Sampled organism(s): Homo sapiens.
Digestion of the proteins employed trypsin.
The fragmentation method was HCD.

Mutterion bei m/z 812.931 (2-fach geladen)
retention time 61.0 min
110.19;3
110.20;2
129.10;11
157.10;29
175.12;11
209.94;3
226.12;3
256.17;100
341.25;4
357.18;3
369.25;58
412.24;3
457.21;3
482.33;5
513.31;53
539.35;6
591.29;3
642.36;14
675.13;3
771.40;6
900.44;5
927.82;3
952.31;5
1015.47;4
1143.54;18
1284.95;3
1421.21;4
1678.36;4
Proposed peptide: [Carbamyl]-LVLLGADEEEPQLR 0.99
Monoisotopic mass: 1623.8468 Da | Explained intensity: 89% | Taxon: Homo sapiens | Measured neutral mass: 1623.847 Da | Residues the ladder does not order: P11-L13
Peak labels:
175.12,y1 +R
513.31,y4 +PQL
642.36,y5 +E
771.40,y6 +E
900.44,y7 +E
1015.47,y8 +D
1143.54,y10 +GA
157.10,b1 +[Carbamyl]-L
256.17,b2 +V
369.25,b3 +L
482.33,b4 +L
539.35,b5 +G
129.10,a1
341.25,a3
226.12,int PQ
357.18,int LGAD